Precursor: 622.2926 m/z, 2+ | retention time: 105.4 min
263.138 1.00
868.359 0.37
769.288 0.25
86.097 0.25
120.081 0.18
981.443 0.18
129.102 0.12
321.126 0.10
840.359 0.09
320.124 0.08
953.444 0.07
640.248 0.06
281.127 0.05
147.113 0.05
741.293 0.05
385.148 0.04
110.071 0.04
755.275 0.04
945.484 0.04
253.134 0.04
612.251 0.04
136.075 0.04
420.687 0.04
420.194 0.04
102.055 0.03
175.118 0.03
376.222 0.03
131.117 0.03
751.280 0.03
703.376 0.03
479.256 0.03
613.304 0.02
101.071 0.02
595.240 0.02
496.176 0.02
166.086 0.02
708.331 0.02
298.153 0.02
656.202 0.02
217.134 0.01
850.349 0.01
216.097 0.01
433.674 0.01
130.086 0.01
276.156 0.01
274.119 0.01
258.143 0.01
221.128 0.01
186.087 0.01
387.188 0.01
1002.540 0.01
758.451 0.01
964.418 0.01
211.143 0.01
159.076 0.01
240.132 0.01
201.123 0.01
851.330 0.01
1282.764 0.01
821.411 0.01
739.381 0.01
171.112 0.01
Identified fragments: 166.086 is y1 +F, 263.138 is y2 +P, 376.222 is y3 +L, 274.119 is b2 +LC[+57.0215], 640.248 is b5 +NDH, 769.288 is b6 +E, 385.148 is b6(2+), 868.359 is b7 +V, 981.443 is b8 +L, 751.280 is b6-H2O, 850.349 is b7-H2O, 851.330 is b7-NH3, 964.418 is b8-NH3, 612.251 is a5, 741.293 is a6, 840.359 is a7, 953.444 is a8, 211.143 is int. LP, 479.256 is int. HEVL, 496.176 is int. NDHE, 86.097 is imm(L/I), 102.055 is imm(E), 110.071 is imm(H), 120.081 is imm(F)
Match: LC[+57.0215]NDHEVLPF
ID confidence: 98%
Elemental formula: C55H82N14O17S
Bond coverage: 6 of 9
Protein match: Heterogeneous nuclear ribonucleoprotein L-like (Hnrnpll, Q921F4)
Position in protein: 522-531
Residues whose order the peaks leave open: L1-C2, N3-H5

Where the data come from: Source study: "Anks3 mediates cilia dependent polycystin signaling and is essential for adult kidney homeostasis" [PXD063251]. Sample origin: Mus musculus. Sample conditions: strain: Pkd1 flox/flox; Pax8rtTA; TetOCre; material: primary kidney cell culture; extract: anti-Anks3 immunoprecipitate, 75 kDa gel band. Proteolytic enzyme: trypsin. Measured on Q Exactive Plus.